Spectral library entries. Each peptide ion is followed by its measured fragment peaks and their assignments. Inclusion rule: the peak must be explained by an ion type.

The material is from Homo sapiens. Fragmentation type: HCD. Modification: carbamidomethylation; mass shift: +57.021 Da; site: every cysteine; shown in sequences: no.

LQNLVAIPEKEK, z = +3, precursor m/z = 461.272
129.102 Th, 14 = y1-H2O+
147.113 Th, 1 = y1+
171.112 Th, 9 = internal VA
200.139 Th, 11 = internal NL-CO
225.123 Th, 5 = b2-NH3+
228.134 Th, 9 = internal NL
242.150 Th, 15 = b2+
276.156 Th, 2 = y2+
306.669 Th, 2 = y5-H2O++
315.676 Th, 46 = y5++
327.202 Th, 9 = internal NLV
355.197 Th, 4 = internal PEK
356.192 Th, 6 = b3+
372.216 Th, 2 = y6++
398.236 Th, 8 = internal NLVA
404.250 Th, 4 = y3+
407.735 Th, 2 = y7++
455.264 Th, 6 = p-H2O+++
457.272 Th, 5 = y8++
469.275 Th, 10 = b4+
484.241 Th, 5 = internal PEKE
513.810 Th, 3 = y9++
533.292 Th, 4 = y4+
568.345 Th, 6 = b5+
570.833 Th, 23 = y10++
611.389 Th, 2 = a6+
612.335 Th, 4 = y5-H2O+
622.354 Th, 16 = b6-NH3+
625.858 Th, 6 = y11-H2O++
626.349 Th, 13 = y11-NH3++
630.345 Th, 100 = y5+
634.861 Th, 14 = y11++
639.382 Th, 25 = b6+
743.427 Th, 7 = y6+
814.463 Th, 20 = y7+
913.529 Th, 9 = y8+
Probability: 99%

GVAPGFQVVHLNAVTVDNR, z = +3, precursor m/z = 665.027
110.072 Th, 25 = immonium H
120.082 Th, 80 = immonium F
129.103 Th, 94 = a2+
155.082 Th, 18 = internal PG
157.098 Th, 61 = b2+
175.120 Th, 24 = y1+
200.141 Th, 13 = a3+
289.164 Th, 67 = y2+
496.778 Th, 23 = b10++
589.321 Th, 100 = y16+++
604.308 Th, 65 = y5+
703.376 Th, 23 = y6+
806.443 Th, 19 = y14++
834.946 Th, 35 = y15++
871.439 Th, 21 = y8-NH3+
883.478 Th, 30 = y16++
888.455 Th, 34 = y8+
1001.542 Th, 27 = y9+
1138.606 Th, 31 = y10+
Probability: 99%